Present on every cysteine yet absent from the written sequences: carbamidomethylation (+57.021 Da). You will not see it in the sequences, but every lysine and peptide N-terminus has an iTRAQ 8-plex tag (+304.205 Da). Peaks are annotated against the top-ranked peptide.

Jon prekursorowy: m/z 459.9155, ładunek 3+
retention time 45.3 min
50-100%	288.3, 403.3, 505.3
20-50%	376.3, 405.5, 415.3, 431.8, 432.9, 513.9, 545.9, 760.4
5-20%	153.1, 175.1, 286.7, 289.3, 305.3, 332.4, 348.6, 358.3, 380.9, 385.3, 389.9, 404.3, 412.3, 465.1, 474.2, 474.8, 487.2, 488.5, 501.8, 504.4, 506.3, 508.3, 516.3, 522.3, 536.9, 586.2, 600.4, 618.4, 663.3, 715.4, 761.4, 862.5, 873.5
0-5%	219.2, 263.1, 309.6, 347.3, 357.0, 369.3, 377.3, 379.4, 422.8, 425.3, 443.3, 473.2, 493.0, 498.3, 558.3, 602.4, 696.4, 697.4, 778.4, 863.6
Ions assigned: y1 175.1; y2 288.3; y5 2+ 332.4; b4 2+ 358.3; b1 376.3; b1 isotope 377.3; y6 2+ 380.9; y3-H2O 385.3; y3 403.3; y3 isotope 404.3; b5-H2O 2+ 422.8; b5 2+ 431.8; b6 2+ 488.5; y4-H2O 498.3; y8 2+ 501.8; b2 505.3; b2 isotope 506.3; y4 516.3; b7-H2O 2+ 536.9; b7 2+ 545.9; b3-H2O 600.4; b8 2+ 602.4; b3 618.4; y5 663.3; b4 715.4; y6 760.4; y6 isotope 761.4; b5 862.5; b5 isotope 863.6; y7 873.5
Candidate: AEID[-18.0106]M[+15.9949]LDIR
Conf.: 85%
Next best: other (prob. 15%)
PTMs: dehydration on D4 and oxidation on M5 | Error: -2.2 ppm | Explained intensity: 66% | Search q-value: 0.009 | Protein: Annexin (Anxa4, A0A0G2K4E9) | Location: 260-268 | Observed mass: 1376.725 Da

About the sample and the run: Sample from Rattus rattus. The sample: material: INS-1E insulinoma cells; strain: INS-1E. The proteins were cleaved with trypsin. Instrument: LTQ Orbitrap Velos (fragmentation by CID). Low-resolution MS/MS; allow 0.5 m/z on fragment masses.